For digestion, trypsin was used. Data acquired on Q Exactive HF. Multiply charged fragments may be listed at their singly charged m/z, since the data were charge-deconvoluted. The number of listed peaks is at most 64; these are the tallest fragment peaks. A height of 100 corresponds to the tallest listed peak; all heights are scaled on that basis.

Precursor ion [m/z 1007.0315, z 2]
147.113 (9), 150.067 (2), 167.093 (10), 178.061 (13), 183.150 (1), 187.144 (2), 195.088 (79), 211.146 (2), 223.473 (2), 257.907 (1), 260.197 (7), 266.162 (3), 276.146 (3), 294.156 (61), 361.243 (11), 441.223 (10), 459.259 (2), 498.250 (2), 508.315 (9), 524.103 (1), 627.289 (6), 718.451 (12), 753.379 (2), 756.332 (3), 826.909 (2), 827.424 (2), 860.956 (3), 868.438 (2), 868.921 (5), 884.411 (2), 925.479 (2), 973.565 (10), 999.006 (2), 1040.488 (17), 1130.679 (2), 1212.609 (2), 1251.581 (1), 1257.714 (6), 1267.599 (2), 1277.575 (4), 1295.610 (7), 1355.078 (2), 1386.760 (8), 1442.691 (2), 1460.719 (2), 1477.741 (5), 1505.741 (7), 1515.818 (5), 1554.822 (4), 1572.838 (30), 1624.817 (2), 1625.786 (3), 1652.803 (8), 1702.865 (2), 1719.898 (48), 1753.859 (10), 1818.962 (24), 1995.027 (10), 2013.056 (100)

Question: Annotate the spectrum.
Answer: parent (2013.056); b2 (195.088); b3 (294.156); y15 (1719.898); y14 (1572.838); y16 (1818.962); b9 (1040.488); y6 (718.451); y3 (361.243); y9 (973.565); a2 (167.093); b4 (441.223); b16 (1753.859); y1 (147.113); y4 (508.315); b15 (1652.803); y12 (1386.760); b12 (1295.610); b14 (1505.741); y2 (260.197); y11 (1257.714); b6 (627.289); b16-NH3++ (868.921); y13 (1515.818); y14-H2O (1554.822); a3 (266.162); b3-H2O (276.146); b7 (756.332); b16-H2O++ (868.438); a15 (1624.817); internal-TPLF (459.259); y15-NH3 (1702.865); b5 (498.250); b14++ (753.379); b17-NH3++ (925.479); b15++ (826.909)

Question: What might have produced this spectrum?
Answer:
1. GHVFGEEQRPGTPLFTIK - 99%

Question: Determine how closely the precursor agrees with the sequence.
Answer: The m/z calculates to 1007.0313, so the error is +0.2 ppm.

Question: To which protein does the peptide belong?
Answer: Elongation factor 2 (BJF96_g2398, A0A2J8CTE7), residues 753 to 770.

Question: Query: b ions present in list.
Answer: b2, b3, b4, b5, b6, b7, b9, b12, b14, b15 and b16.

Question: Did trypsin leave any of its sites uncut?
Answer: No.